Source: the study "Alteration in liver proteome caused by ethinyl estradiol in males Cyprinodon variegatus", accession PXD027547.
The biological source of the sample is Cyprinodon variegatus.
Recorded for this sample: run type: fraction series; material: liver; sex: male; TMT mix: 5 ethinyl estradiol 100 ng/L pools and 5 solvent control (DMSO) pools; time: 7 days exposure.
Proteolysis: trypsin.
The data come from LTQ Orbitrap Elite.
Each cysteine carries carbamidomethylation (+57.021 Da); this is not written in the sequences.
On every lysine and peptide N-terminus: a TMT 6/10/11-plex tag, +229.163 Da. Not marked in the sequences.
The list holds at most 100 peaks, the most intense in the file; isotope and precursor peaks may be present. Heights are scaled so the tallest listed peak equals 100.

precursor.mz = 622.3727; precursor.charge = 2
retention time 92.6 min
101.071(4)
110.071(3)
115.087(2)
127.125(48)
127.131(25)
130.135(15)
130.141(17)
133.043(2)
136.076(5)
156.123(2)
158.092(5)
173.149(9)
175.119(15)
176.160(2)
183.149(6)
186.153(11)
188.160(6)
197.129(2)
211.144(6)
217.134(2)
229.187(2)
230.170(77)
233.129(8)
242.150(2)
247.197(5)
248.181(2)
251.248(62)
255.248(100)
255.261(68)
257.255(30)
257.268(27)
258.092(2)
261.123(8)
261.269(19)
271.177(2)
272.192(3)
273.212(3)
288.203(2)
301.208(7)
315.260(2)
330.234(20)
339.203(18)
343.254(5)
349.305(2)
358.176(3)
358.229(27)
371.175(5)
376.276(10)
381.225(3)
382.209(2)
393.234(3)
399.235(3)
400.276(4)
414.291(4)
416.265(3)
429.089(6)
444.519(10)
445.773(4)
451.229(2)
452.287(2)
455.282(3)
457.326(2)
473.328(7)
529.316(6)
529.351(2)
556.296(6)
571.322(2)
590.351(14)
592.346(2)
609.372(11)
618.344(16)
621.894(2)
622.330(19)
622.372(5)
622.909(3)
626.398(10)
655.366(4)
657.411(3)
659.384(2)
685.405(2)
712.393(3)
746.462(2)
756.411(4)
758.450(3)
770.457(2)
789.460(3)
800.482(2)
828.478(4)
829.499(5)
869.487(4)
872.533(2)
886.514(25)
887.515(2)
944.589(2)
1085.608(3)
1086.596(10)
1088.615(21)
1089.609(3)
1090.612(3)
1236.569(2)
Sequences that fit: {"QPYPLQIR": 0.99}
Formula: C55[13C]4H95N14[15N]O14
Calculated monoisotopic mass: 1242.7287 Da
Error: +1.7 ppm
Cleavages seen: 7 of 7
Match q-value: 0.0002
Protein match: Endoplasmic reticulum membrane protein complex subunit 7 (A0A3Q2D870)
Neutral mass: 1242.731 Da
Stretches of unproven order: none
Marked peaks:
230.170 → tag ion
127.125 → tag reporter
358.229 → b1+
127.131 → tag reporter
886.514 → y7+
330.234 → a1+
339.203 → internal PLQ
130.141 → tag reporter
618.344 → b3+
175.119 → y1+
130.135 → tag reporter
590.351 → a3+
609.372 → y5-NH3+
626.398 → y5+
136.076 → imm(Y)
158.092 → y1-NH3+
622.372 → p++
828.478 → b5+
869.487 → y7-NH3+
101.071 → imm(Q)
399.235 → y3-NH3+
358.176 → internal PYP
455.282 → b2+
789.460 → y6+
416.265 → y3+
271.177 → y2-NH3+
452.287 → internal PLQI
529.351 → y4+
800.482 → a5+
887.515 → y7+ iso1
288.203 → y2+